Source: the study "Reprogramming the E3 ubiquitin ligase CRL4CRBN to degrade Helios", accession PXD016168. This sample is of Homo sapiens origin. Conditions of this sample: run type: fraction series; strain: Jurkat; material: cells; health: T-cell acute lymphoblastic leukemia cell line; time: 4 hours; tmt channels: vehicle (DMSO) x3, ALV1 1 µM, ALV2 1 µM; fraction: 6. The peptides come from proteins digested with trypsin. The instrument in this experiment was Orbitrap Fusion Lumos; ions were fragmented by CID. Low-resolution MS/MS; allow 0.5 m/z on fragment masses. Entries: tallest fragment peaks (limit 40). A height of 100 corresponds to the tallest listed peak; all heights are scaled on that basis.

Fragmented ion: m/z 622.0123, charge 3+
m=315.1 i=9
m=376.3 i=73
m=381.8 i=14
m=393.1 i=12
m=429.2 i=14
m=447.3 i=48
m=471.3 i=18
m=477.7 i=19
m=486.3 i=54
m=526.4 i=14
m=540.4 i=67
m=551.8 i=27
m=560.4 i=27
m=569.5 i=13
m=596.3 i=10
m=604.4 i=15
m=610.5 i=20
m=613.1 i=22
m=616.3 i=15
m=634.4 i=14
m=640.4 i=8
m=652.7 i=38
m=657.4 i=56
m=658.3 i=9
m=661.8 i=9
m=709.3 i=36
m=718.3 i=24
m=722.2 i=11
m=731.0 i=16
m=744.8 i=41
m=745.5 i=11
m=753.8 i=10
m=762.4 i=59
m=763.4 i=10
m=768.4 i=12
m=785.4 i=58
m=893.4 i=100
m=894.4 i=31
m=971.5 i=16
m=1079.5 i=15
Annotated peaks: 893.4 is b6; 376.3 is y1; 540.4 is b7 2+; 762.4 is b5; 785.4 is y5; 657.4 is y4; 486.3 is y6 2+; 447.3 is y2; 744.8 is b11 2+; 652.7 is b9 2+; 709.3 is b10 2+; 894.4 is b6 M+1; 551.8 is y7 2+; 560.4 is y3; 471.3 is b3; 971.5 is y6; 1079.5 is b7; 604.4 is b8 2+; 429.2 is y2-H2O; 634.4 is b4; 768.4 is y5-NH3; 763.4 is b5 M+1; 658.3 is y4 M+1; 640.4 is y4-NH3
Peptide candidates:
  [TMT6plex]-AVAYQMWQN[Ammonia-loss]LAK[TMT6plex] (prob. 75%)
  something else (prob. 25%)